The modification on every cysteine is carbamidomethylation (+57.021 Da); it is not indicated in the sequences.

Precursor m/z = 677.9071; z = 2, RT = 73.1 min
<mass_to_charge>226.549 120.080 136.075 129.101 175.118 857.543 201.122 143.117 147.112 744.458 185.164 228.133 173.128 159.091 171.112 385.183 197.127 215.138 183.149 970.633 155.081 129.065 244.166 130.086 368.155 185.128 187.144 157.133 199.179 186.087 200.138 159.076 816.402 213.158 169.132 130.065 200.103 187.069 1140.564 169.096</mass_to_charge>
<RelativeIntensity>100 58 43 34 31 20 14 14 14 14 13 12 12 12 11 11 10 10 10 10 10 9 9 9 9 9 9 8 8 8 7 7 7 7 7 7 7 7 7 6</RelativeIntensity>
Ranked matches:
#1 AGANAILGVSLAVAK (90%)
Formula: C60H107N17O18; Precursor mass error: +1.2 ppm; Intensity explained: 26%; Cleavages seen: 6 of 14; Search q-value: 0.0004; Neutral mass: 1353.800 Da
Peak labels:
mz,ion
147.112,y1
744.458,y8
857.543,y9
970.633,y10
129.065,b2
200.103,b3
385.183,b5
129.101,y1-H2O
130.086,y1-NH3
200.138,y2-H2O
201.122,y2-NH3
368.155,b5-NH3

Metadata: Sample conditions: material: tomb wall material. Proteins were proteolysed with trypsin. Run on Orbitrap Exploris 480.